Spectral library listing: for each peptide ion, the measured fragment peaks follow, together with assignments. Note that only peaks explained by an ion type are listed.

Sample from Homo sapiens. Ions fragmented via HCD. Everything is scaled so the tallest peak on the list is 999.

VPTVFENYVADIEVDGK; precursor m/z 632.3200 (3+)
{"mz": 120.081, "i": 158} imm(F)
{"mz": 129.103, "i": 359} y1-H2O
{"mz": 130.087, "i": 94} y1-NH3
{"mz": 136.076, "i": 796} imm(Y)
{"mz": 147.113, "i": 96} y1
{"mz": 171.112, "i": 50} int VA
{"mz": 201.124, "i": 36} int TV
{"mz": 204.135, "i": 176} y2
{"mz": 298.177, "i": 72} b3
{"mz": 319.162, "i": 72} y3
{"mz": 334.179, "i": 39} int YVA
{"mz": 418.232, "i": 172} y4
{"mz": 529.265, "i": 53} y5-H2O
{"mz": 547.276, "i": 308} y5
{"mz": 660.358, "i": 227} y6
{"mz": 770.370, "i": 79} b7-NH3
{"mz": 775.389, "i": 265} y7
{"mz": 787.402, "i": 429} b7
{"mz": 846.424, "i": 999} y8
{"mz": 933.445, "i": 292} b8-NH3
{"mz": 950.466, "i": 483} b8
Estimated probability: 99%